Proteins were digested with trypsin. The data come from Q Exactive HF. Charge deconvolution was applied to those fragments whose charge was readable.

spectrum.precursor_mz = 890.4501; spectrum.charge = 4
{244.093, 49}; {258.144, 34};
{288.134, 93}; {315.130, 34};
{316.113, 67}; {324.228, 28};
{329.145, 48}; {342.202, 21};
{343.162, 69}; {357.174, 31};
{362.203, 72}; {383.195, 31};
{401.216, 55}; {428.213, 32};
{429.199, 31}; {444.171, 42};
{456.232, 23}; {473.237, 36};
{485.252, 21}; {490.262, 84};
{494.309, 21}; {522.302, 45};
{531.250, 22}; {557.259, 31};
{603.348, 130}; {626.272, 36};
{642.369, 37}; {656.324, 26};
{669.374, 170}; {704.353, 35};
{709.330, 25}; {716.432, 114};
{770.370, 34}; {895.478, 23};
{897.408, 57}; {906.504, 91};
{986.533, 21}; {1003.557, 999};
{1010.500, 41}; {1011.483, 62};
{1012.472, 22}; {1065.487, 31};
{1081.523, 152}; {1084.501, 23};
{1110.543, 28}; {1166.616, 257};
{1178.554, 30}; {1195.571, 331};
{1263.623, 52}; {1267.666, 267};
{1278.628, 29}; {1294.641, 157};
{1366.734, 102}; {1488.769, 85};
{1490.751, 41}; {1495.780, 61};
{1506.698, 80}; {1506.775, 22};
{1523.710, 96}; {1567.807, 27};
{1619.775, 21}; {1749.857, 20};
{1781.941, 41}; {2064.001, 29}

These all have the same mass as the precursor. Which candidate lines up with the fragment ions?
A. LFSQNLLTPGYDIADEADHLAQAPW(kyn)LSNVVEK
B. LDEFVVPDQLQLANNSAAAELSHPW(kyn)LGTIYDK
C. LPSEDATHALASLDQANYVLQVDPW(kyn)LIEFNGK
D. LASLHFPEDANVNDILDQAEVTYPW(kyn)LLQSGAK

D = LASLHFPEDANVNDILDQAEVTYPW(kyn)LLQSGAK.

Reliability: 0.90
Identified fragments: 244.093 is int DQ; 258.144 is y3-NH3; 288.134 is int PW(kyn); 315.130 is int DQA; 316.113 is int EDA; 329.145 is int VND; 342.202 is int DIL; 343.162 is int NDI; 357.174 is int LDQ; 362.203 is y4; 401.216 is int PW(kyn)L; 428.213 is int LDQA; 444.171 is int DQAE; 473.237 is y5-NH3; 485.252 is int SLHF; 490.262 is y5; 494.309 is a5; 522.302 is b5; 603.348 is y6; 669.374 is b6; 716.432 is y7; 895.478 is b8; 906.504 is y8; 986.533 is y9-NH3; 1003.557 is y9; 1010.500 is b9; 1081.523 is b10; 1166.616 is y10; 1178.554 is b11-NH3; 1195.571 is b11; 1267.666 is y11; 1278.628 is b23 2+; 1294.641 is b12; 1366.734 is y12; 1495.780 is y13; 1506.698 is b14-NH3; 1523.710 is b14; 1619.775 is b15-NH3; 1749.857 is b16; 2064.001 is b19